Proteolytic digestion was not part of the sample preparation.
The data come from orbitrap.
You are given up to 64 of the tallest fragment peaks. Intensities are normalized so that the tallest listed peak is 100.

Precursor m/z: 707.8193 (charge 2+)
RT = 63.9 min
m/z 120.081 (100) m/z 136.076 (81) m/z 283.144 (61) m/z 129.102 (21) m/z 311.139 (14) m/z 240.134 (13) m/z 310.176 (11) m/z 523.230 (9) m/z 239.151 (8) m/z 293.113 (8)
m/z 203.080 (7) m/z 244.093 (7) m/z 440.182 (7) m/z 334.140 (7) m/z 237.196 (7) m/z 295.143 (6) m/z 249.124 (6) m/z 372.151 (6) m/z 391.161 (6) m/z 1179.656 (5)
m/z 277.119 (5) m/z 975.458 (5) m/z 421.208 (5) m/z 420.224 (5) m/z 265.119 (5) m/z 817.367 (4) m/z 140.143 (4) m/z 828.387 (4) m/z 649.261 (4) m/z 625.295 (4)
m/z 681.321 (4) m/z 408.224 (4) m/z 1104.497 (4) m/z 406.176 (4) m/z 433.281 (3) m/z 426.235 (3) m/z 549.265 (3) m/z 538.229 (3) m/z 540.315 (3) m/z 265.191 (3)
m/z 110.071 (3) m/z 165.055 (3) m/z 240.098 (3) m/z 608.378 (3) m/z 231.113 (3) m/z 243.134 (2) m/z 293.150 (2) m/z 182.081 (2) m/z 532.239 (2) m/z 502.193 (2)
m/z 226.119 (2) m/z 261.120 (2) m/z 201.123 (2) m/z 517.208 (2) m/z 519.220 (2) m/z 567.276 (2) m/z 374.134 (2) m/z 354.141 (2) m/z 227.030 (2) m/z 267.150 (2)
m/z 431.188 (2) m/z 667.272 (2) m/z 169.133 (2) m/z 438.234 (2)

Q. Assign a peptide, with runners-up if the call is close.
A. FYEFFNEQKY
Probability: 99%

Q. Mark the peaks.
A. immonium F 120.081, immonium Y 136.076, y_1 182.081, int NE 244.093, int EF-CO 249.124, int YE-CO 265.119, int FF-CO 267.150, int EF 277.119, a_2 283.144, int YE 293.113, y_2-NH3 293.150, int FF 295.143, y_2 310.176, b_2 311.139, int NEQ-H2O 354.141, int NEQ 372.151, int FNE 391.161, y_3-H2O 420.224, y_3-NH3 421.208, y_3 438.234, b_3 440.182, int FNEQ 519.220, int EFFN 538.229, y_4-H2O 549.265, y_4 567.276, y_5 681.321, y_6 828.387, y_7 975.458, y_8 1104.497

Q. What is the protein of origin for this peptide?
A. Ras GTPase-activating protein 3 (RASA3, Q14644), residues 541 to 550.

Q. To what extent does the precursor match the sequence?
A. Compared with the calculated m/z (707.8193), the error amounts to 0.0 ppm.

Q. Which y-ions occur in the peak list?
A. y1, y2, y3, y4, y5, y6, y7 and y8.

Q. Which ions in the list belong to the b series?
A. b2 and b3.